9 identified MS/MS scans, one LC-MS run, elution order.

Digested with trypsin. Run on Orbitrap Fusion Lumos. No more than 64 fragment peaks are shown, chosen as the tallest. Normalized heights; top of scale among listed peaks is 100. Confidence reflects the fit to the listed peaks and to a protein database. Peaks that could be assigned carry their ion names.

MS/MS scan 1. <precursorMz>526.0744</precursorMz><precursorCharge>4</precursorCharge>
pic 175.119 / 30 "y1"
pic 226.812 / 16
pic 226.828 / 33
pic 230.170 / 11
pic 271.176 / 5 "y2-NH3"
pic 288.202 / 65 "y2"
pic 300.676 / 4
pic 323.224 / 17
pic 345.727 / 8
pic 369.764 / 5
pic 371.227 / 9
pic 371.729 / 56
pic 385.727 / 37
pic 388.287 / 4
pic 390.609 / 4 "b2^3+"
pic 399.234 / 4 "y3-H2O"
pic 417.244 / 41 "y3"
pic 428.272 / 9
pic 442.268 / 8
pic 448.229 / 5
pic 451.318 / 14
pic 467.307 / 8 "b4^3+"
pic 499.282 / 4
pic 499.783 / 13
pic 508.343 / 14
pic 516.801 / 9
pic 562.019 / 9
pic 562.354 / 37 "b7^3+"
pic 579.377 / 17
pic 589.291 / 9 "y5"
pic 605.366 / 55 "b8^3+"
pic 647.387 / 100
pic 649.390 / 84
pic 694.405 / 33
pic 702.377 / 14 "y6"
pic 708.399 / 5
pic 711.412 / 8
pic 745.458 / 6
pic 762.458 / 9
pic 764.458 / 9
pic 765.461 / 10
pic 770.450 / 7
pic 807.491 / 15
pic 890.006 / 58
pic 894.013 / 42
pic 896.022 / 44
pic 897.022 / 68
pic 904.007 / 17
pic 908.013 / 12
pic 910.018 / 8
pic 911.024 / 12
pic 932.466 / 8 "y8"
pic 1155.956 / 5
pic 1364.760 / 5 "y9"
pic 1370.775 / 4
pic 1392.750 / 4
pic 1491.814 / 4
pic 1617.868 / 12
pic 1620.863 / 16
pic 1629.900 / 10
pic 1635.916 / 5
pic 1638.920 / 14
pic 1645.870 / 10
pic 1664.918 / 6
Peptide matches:
1) (+304.21)-K(+304.21)K(+304.21)TELGDELR (secure)
Backbone bonds with an ion: 7 of 9

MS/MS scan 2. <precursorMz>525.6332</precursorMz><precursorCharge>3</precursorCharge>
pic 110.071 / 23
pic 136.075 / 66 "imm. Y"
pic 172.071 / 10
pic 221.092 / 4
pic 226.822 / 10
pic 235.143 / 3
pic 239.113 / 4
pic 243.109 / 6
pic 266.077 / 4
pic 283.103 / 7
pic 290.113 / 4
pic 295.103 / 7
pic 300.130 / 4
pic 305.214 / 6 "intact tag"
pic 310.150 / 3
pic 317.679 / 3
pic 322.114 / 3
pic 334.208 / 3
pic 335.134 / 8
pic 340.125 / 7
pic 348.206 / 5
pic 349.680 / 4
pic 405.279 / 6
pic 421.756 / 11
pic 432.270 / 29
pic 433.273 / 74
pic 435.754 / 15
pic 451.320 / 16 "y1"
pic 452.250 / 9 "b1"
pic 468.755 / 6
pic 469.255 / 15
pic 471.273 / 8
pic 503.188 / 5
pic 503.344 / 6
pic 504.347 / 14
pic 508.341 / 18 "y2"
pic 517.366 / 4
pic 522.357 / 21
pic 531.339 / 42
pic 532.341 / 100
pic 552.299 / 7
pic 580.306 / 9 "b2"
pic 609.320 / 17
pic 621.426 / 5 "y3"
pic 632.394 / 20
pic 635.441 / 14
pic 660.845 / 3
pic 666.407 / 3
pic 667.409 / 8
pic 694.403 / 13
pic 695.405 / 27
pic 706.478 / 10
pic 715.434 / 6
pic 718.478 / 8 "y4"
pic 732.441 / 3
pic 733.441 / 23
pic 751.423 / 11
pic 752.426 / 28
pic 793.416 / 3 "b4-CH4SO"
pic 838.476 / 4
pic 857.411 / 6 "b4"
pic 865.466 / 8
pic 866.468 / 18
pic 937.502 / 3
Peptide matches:
1) (+304.21)-M(+15.99)QYNPLGK(+304.21) (secure)
Backbone bonds with an ion: 6 of 7
Probable co-eluting peptide: (+304.21)-LVDTHAIAK(+304.21) (3+, m/z 525.99): b2 517.37, y2 522.36, b3 632.39, y3 635.44, y4 706.48, b4 733.44

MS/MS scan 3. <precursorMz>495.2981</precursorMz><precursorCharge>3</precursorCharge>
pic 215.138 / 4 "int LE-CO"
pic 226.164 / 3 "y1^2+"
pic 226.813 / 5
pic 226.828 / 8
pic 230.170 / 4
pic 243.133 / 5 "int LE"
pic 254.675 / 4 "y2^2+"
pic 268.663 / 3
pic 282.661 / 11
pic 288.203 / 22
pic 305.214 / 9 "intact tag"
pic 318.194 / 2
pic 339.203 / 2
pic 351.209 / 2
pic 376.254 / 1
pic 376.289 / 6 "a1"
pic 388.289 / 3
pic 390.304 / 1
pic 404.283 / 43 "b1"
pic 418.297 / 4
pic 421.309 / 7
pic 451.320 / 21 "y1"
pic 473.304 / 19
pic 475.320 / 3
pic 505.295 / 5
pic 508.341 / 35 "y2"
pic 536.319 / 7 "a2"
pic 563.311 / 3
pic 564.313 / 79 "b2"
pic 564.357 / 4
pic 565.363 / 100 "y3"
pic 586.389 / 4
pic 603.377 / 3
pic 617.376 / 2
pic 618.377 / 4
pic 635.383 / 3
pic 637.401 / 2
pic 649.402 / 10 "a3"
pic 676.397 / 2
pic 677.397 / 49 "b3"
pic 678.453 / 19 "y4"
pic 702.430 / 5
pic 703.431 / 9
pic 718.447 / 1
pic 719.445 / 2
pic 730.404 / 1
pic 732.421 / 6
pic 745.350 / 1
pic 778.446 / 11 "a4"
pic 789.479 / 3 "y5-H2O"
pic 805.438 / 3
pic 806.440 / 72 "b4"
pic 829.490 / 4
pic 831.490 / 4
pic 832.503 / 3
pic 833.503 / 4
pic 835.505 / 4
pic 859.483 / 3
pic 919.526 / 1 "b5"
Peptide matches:
1) (+304.21)-VC(+57.02)LELGGK(+304.21) (secure)
Backbone bonds with an ion: 7 of 7

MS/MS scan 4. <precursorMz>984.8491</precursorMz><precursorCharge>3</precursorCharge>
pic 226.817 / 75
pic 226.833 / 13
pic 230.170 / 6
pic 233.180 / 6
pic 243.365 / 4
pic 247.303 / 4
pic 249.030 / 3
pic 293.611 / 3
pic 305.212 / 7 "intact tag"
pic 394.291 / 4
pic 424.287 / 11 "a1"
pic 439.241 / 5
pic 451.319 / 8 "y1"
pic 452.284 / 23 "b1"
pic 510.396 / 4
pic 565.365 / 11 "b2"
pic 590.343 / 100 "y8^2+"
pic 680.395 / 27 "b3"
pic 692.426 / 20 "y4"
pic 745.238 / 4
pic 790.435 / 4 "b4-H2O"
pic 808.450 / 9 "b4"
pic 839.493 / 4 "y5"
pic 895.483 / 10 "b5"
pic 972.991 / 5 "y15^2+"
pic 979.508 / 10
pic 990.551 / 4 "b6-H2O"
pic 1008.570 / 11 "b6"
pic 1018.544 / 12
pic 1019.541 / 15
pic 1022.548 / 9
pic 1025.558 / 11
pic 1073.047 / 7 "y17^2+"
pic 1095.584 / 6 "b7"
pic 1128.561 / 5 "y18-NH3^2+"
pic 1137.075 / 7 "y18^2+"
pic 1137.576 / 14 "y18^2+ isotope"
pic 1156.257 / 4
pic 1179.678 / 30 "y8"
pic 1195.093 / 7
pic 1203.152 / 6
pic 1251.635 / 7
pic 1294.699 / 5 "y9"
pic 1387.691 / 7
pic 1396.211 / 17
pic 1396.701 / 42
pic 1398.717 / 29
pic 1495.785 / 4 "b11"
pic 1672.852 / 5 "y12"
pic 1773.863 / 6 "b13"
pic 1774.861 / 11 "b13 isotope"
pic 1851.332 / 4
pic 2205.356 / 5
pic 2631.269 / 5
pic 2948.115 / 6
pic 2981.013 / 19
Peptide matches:
1) (+304.21)-FIDQSISANTNYDPSRFPSGK(+304.21) (secure)
Backbone bonds with an ion: 14 of 20

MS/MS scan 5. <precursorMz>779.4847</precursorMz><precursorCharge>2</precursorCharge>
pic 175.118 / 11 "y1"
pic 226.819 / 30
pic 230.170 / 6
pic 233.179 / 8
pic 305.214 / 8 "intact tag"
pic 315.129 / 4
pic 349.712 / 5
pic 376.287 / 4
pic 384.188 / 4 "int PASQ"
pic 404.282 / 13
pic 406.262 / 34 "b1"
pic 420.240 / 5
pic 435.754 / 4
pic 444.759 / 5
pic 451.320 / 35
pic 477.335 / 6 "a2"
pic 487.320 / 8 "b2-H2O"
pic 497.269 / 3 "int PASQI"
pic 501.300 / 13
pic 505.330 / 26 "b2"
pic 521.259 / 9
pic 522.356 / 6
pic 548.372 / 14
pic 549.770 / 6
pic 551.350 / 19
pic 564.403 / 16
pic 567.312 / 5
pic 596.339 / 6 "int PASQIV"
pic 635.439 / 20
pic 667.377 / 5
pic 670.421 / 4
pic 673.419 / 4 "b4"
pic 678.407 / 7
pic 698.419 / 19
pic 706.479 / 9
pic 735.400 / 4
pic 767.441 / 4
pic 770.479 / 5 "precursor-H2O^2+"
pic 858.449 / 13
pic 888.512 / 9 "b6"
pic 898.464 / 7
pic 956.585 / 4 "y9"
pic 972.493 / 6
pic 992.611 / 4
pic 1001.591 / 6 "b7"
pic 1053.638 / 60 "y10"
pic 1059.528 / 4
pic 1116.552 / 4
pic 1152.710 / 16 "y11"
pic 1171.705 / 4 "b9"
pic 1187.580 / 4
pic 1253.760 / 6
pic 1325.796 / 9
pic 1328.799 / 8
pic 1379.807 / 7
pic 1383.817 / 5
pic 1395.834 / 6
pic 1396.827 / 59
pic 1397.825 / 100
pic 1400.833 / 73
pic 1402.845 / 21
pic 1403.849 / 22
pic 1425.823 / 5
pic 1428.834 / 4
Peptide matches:
1) (+304.21)-TVPASQIVAIVR (secure)
Backbone bonds with an ion: 8 of 11
Probable co-eluting peptide: (+304.21)-VFFC(+57.02)NSGAEANEAALK(+304.21) (3+, m/z 779.41): y1 451.32, b2 551.35, y2 564.40, y3 635.44, b3 698.42, y4 706.48, b4 858.45, b5 972.49, b6 1059.53, b7 1116.55, b8 1187.58

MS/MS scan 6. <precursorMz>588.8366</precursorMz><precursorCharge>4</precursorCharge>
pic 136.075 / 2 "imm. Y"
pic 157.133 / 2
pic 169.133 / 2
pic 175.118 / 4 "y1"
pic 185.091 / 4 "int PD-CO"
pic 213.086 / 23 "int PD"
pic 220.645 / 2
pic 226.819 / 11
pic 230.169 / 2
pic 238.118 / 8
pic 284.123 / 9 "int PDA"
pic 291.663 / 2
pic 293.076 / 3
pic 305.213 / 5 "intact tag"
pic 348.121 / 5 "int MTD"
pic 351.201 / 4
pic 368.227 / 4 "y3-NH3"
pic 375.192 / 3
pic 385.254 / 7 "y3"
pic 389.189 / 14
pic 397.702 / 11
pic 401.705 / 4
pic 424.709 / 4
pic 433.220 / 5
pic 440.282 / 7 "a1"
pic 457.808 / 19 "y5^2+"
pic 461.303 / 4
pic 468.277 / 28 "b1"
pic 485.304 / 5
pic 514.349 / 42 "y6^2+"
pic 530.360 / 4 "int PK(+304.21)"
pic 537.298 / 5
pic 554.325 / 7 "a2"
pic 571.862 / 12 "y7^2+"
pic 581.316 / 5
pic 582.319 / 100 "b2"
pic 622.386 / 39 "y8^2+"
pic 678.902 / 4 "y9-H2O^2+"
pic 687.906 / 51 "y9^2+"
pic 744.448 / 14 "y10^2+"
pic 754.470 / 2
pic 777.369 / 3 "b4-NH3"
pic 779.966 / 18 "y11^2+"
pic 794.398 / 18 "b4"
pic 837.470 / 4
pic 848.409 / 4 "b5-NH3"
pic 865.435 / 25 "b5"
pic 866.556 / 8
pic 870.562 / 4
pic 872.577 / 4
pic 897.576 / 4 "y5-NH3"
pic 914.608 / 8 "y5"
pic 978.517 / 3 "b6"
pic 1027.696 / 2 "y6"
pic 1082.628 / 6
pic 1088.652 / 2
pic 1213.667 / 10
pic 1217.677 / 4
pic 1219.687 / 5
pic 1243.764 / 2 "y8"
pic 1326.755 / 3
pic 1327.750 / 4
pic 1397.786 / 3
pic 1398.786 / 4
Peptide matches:
1) (+304.21)-YNPDALMTDLPK(+304.21)PLR (secure)
Backbone bonds with an ion: 11 of 14

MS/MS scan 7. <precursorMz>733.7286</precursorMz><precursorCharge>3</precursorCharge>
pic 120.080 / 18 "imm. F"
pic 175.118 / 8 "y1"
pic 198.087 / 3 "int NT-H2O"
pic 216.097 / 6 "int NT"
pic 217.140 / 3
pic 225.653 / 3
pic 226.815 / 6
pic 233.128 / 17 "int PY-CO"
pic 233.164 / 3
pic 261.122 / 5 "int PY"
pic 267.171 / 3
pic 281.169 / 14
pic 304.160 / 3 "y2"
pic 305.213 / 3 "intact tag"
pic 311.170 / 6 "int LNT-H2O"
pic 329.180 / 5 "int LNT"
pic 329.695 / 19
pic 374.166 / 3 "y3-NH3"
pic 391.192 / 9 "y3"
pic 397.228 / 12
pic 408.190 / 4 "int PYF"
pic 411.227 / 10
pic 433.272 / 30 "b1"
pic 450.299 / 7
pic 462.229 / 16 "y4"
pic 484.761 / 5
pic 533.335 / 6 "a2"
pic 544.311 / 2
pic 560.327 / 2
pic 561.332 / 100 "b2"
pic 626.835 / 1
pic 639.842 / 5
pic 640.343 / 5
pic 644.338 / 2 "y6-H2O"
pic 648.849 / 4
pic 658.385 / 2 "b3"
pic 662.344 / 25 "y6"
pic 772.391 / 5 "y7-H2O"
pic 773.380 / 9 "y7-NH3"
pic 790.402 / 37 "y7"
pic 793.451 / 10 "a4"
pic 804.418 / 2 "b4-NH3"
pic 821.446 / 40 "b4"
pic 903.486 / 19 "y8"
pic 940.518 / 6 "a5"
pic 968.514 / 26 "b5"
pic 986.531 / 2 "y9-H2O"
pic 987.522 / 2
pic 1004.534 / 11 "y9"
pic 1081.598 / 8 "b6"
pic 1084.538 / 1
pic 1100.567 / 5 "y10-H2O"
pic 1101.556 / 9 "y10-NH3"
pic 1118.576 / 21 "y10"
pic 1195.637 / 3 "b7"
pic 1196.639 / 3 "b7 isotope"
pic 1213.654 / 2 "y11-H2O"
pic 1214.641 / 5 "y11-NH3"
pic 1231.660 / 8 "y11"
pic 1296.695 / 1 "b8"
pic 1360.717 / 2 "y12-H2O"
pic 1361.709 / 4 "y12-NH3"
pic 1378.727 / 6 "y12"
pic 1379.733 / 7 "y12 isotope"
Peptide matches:
1) (+304.21)-QQPYFLNTLQTVASER (secure)
Backbone bonds with an ion: 14 of 15

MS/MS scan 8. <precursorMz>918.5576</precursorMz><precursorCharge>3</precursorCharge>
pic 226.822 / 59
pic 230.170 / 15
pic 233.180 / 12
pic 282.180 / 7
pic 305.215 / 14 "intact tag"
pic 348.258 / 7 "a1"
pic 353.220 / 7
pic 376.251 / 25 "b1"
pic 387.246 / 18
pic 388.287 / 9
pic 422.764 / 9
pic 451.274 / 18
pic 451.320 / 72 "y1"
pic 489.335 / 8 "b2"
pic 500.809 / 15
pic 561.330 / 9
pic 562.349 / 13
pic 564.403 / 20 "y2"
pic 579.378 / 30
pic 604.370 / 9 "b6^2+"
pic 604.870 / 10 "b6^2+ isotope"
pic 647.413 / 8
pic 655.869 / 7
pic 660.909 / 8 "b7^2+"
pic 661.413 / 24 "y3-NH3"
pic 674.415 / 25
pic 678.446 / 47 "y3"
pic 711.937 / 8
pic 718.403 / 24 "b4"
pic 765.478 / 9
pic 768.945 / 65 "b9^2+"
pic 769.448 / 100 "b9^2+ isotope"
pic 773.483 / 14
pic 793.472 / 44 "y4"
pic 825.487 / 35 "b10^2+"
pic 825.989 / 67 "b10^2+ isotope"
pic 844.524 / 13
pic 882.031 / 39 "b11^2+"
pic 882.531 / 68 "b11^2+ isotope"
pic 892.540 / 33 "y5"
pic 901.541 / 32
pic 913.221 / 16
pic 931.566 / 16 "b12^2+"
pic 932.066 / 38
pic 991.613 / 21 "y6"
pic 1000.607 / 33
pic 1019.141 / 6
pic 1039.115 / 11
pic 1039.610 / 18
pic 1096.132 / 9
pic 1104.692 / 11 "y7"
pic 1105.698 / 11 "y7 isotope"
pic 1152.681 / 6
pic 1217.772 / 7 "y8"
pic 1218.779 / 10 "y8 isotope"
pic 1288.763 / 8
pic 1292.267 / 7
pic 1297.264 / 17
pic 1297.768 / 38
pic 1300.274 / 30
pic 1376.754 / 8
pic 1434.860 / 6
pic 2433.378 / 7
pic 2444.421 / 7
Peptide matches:
1) (+304.21)-ALNDK(+304.21)GITDILVVDNLK(+304.21) (secure)
Backbone bonds with an ion: 13 of 16

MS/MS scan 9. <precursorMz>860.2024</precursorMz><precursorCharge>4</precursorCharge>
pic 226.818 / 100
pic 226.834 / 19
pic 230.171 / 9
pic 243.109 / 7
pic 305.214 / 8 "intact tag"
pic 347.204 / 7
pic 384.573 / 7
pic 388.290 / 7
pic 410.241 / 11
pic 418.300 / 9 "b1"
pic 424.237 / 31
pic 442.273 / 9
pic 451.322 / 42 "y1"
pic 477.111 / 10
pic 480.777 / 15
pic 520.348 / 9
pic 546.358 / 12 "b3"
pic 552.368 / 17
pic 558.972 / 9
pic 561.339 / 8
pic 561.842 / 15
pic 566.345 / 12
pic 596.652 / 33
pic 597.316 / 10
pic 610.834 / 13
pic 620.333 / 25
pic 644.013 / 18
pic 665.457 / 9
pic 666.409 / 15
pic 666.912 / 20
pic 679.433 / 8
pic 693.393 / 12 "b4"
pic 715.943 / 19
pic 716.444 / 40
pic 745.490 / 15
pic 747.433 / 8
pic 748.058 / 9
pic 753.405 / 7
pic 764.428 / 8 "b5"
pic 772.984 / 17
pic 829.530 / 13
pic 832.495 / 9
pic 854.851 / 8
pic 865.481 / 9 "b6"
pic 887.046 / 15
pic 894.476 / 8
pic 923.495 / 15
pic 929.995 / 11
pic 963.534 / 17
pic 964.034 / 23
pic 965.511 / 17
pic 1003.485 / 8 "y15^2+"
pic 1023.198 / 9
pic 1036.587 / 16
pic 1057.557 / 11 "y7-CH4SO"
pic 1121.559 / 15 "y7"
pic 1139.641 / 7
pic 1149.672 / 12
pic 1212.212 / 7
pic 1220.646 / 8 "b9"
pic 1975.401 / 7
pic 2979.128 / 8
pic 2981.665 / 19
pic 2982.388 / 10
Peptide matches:
1) (+304.21)-LGAM(+15.99)ATINQVIDQETAQLVAEEM(+15.99)GHK(+304.21) (probable)
Backbone bonds with an ion: 9 of 25